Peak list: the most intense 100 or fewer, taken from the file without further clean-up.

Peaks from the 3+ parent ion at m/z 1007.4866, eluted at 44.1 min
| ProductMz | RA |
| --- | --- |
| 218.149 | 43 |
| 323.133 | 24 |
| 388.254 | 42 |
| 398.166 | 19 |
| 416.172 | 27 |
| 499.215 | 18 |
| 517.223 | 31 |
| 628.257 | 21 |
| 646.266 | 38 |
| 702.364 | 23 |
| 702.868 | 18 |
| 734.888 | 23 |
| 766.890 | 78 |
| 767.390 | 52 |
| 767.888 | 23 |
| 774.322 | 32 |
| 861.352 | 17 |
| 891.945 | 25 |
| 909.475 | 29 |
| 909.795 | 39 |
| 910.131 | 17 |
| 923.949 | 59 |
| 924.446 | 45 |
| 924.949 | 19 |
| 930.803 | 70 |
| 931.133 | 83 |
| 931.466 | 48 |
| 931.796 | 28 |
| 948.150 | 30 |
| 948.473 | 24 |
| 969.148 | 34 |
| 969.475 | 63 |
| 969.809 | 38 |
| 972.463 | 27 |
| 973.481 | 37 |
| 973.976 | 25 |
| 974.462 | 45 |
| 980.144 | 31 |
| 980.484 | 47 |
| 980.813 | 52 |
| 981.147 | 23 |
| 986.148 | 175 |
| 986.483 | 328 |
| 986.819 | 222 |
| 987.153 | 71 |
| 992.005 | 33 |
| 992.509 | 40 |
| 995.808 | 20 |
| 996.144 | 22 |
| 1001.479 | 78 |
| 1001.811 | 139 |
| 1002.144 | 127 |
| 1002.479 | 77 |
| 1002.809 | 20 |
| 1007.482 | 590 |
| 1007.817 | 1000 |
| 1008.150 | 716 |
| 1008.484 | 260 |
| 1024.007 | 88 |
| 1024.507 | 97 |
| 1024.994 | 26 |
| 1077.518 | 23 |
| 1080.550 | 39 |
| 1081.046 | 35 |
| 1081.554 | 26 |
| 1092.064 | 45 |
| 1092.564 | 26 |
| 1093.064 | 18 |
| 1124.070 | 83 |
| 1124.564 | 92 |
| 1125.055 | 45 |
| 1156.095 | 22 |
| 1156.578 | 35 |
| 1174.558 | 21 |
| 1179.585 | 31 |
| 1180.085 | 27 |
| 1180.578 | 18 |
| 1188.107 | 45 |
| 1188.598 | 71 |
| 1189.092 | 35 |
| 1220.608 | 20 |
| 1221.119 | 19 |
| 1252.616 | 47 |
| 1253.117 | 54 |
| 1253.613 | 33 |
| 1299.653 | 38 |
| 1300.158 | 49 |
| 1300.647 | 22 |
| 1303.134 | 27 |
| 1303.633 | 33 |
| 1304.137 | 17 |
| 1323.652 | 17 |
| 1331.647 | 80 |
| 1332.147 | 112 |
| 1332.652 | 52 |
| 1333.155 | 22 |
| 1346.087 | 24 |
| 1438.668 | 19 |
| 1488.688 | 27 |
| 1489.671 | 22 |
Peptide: DDKGTEQSITVAQDEGIRPNTTM(ox)EGLAK - 99%
Monoisotopic mass: 3019.4404 Da
Mass error: -0.8 ppm
Explained intensity: 90%
Bonds covered: 16 of 27
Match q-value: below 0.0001
Peaks accounted for: p^3+ iso1 = 1007.817; p^3+ iso2 = 1008.150; p^3+ = 1007.482; p-CH4SO^3+ iso1 = 986.483; p^3+ iso3 = 1008.484; p-CH4SO^3+ iso2 = 986.819; p-CH4SO^3+ = 986.148; p-H2O^3+ iso1 = 1001.811; p-H2O^3+ iso2 = 1002.144; y25^2+ iso1 = 1332.147; y19^2+ iso1 = 1024.507; y21^2+ iso1 = 1124.564; y19^2+ = 1024.007; y26^3+ iso1 = 931.133; y21^2+ = 1124.070; y25^2+ = 1331.647; p-H2O^3+ = 1001.479; y14^2+ = 766.890; p-H2O^3+ iso3 = 1002.479; p-CH4SO^3+ iso3 = 987.153; y26^3+ = 930.803; y27^3+ iso1 = 969.475; y17^2+ = 923.949; y23^2+ iso1 = 1253.117; y14^2+ iso1 = 767.390; y25^2+ iso2 = 1332.652; y25-CH4SO^2+ iso1 = 1300.158; y26^3+ iso2 = 931.466; y23^2+ = 1252.616; y21-CH4SO^2+ = 1092.064; y17^2+ iso1 = 924.446; y22^2+ = 1188.107; y2 = 218.149; y4 = 388.254; y19-CH4SO^2+ iso1 = 992.509; y20^2+ = 1080.550; y27^3+ iso2 = 969.809; b6 = 646.266; y25-CH4SO^2+ = 1299.653; y18^2+ = 973.481; y20^2+ iso1 = 1081.046; y27^3+ = 969.148; y19-CH4SO^2+ = 992.005; y24^2+ iso1 = 1303.633; y23^2+ iso2 = 1253.613; b7 = 774.322; b5 = 517.223; y22-NH3^2+ = 1179.585; y26^3+ iso3 = 931.796; y22-NH3^2+ iso1 = 1180.085; b14 = 1488.688; y24^2+ = 1303.134; b18^2+ = 972.463; b4 = 416.172; y21-CH4SO^2+ iso1 = 1092.564; y20^2+ iso2 = 1081.554; y17-CH4SO^2+ = 891.945; y18^2+ iso1 = 973.976; y10 = 1077.518; y14-CH4SO^2+ = 734.888; y13^2+ = 702.364; y14^2+ iso2 = 767.888; y25^2+ iso3 = 1333.155; y22-CH4SO^2+ = 1156.095; b11 = 1174.558; b6-H2O = 628.257; y23-CH4SO^2+ = 1220.608; y17^2+ iso2 = 924.949; b4-H2O = 398.166; y23-CH4SO^2+ iso1 = 1221.119; y22-NH3^2+ iso2 = 1180.578; y21-CH4SO^2+ iso2 = 1093.064; b5-H2O = 499.215; y13^2+ iso1 = 702.868; b8 = 861.352; y24^2+ iso2 = 1304.137

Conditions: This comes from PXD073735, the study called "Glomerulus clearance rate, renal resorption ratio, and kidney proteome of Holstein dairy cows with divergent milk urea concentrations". Taxonomy: Bos taurus. Experimental condition: strain: German Holstein; material: kidney cortex and medulla; medium: total mixed ration, 15% crude protein. The enzyme used for digestion was trypsin. The spectra were recorded on Q Exactive HF.